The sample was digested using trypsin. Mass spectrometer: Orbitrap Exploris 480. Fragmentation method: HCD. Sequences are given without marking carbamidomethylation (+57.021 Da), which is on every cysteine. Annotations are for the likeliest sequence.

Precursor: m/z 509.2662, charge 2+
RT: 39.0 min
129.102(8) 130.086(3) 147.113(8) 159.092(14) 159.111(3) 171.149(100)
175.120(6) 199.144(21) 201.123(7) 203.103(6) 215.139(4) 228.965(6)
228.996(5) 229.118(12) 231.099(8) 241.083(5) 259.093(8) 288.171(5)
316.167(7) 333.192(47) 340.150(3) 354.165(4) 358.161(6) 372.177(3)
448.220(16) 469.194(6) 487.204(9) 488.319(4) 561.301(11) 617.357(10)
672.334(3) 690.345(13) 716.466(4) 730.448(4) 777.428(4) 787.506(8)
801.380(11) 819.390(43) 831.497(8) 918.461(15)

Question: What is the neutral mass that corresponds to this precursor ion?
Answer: 1016.518 Da, where the mass equals 2 times (m/z − 1.00728).

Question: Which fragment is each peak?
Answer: 147.113: y_1 +K, 333.192: y_2 +W, 448.220: y_3 +D, 561.301: y_4 +I, 690.345: y_5 +E, 819.390: y_6 +E, 918.461: y_7 +V, 199.144: b_2 +VV, 129.102: y_1-H2O, 130.086: y_1-NH3, 316.167: y_2-NH3, 672.334: y_5-H2O, 801.380: y_6-H2O, 171.149: a_2, 201.123: internal VE-CO, 229.118: internal VE, 231.099: internal EE-CO, 241.083: internal EE-H2O, 259.093: internal EE, 340.150: internal VEE-H2O, 354.165: internal EEI-H2O, 358.161: internal VEE, 372.177: internal EEI, 487.204: internal EEID, 159.092: Imm-W

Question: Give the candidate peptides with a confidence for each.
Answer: VVEEIDWK, confident, 98%

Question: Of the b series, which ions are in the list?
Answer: b2.

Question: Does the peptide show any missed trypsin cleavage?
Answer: None.